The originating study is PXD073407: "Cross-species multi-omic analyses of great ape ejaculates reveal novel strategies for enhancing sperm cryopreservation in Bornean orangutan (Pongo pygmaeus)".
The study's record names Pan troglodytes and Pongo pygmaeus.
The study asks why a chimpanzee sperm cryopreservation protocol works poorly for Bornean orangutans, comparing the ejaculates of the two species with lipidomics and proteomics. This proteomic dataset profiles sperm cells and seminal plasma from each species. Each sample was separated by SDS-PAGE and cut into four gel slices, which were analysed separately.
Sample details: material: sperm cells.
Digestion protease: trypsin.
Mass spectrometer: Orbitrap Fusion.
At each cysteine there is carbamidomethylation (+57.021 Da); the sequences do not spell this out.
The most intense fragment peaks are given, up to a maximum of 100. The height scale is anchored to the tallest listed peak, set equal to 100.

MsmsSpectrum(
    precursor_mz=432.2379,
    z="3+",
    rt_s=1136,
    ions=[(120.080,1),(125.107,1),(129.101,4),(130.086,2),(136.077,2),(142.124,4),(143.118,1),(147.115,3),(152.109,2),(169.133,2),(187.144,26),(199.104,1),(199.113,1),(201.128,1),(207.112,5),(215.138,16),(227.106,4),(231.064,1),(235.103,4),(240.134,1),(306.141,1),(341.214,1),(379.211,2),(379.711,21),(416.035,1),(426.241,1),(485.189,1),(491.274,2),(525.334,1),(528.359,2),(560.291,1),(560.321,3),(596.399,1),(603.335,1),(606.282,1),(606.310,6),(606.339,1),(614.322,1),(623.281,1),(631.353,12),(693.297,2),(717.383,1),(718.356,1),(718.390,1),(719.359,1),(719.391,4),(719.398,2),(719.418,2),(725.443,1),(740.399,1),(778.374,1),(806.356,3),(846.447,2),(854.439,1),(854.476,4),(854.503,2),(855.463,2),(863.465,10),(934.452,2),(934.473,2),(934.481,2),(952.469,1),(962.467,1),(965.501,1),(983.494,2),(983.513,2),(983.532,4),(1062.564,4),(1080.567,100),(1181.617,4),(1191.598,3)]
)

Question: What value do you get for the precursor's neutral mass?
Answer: (m/z − 1.00728) × 3 = 1293.692 Da.

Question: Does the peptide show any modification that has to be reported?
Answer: None.

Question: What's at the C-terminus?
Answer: K, lysine.

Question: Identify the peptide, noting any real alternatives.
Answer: LTPEEEAHLKK
Certainty: 0.99
Runners-up: none found

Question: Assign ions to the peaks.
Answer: 129.101 y1-H2O, 130.086 y1-NH3, 147.115 y1, 187.144 a2, 215.138 b2, 426.241 precursor-H2O 3+, 485.189 int PEEE, 596.399 y5, 725.443 y6, 854.476 y7, 965.501 y8-H2O, 983.513 y8, 1062.564 y9-H2O, 1080.567 y9, 1181.617 y10

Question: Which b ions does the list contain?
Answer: b2.

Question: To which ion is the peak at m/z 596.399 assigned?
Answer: m/z 596.399, ion y5, the last 5 residues (AHLKK), charge 1+.

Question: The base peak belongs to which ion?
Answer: The signal at m/z 1080.567 is annotated y9: the last 9 residues (PEEEAHLKK), charge 1+.

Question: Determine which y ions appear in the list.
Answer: y1, y5, y6, y7, y8, y9 and y10.